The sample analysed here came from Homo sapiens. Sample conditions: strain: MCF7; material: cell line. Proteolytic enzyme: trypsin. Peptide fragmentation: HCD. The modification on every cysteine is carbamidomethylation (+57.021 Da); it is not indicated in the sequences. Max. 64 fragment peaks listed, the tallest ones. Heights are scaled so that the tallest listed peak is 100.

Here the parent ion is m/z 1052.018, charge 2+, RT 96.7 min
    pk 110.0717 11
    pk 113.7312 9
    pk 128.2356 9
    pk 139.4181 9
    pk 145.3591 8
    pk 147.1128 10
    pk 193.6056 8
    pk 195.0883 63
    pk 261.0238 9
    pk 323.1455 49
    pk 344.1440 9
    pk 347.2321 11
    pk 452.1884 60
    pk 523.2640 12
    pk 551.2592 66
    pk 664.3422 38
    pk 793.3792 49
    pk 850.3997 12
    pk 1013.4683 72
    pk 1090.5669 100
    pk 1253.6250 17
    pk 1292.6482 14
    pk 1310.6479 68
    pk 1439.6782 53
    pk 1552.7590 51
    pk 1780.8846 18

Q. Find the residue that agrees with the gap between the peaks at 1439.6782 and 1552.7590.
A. Subtraction gives 113.0808, which matches the residue mass of leucine or isoleucine (L/I) (113.0841).

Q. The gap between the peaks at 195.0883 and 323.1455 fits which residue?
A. A gap of 128.0572 fits glutamine (Q), residue mass 128.0586.

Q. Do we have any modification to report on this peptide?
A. None to report.

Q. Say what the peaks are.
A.
ion	m/z
y1+	147.1128
y3+	347.2321
y10+	1090.5669
y11+	1253.6250
y12+	1310.6479
y13+	1439.6782
y14+	1552.7590
y16+	1780.8846
b2+	195.0883
b3+	323.1455
b4+	452.1884
b5+	551.2592
b6+	664.3422
b7+	793.3792
b8+	850.3997
b9+	1013.4683
y12-H2O+	1292.6482
a5+	523.2640
imm H	110.0717

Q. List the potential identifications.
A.
- GHQEVLEGYPSSETELSLK (prob. 99%)

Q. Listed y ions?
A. y1, y3, y10, y11, y12, y13, y14 and y16.